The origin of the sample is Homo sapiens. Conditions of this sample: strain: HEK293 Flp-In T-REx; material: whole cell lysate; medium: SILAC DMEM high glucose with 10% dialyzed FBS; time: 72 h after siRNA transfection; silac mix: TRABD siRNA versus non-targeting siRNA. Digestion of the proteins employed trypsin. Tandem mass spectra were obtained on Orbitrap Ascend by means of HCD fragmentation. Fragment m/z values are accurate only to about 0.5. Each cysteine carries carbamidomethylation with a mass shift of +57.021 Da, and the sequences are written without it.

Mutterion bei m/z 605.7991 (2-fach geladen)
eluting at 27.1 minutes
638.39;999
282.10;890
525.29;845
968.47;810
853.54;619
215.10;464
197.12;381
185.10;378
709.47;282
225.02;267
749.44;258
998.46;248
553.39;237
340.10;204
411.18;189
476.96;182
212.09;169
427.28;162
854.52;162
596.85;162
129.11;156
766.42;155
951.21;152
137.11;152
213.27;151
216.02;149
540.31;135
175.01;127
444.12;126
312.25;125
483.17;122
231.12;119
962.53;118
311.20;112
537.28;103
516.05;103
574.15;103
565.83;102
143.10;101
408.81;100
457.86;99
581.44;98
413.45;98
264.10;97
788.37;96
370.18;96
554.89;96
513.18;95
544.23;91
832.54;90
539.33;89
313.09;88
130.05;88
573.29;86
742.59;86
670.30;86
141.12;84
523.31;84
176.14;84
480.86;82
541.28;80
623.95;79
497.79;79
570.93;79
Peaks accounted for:
185.10,y1 +R[Label:13C(6)15N(4)]
282.10,y2 +P
411.18,y3 +E
525.29,y4 +N
638.39,y5 +L
766.42,y6 +Q
853.54,y7 +S
968.47,y8 +D
573.29,b5
749.44,y6-NH3
340.10,b3-H2O
215.10,a2
998.46,a9
427.28,b4-H2O or y7++
596.85,p-H2O++
854.52,y7 13C
Shortlist:
1. ELDSQLNEPR[Label:13C(6)15N(4)] | firm
Monoisotopic mass: 1209.5865 Da; Precursor error: -2.4 ppm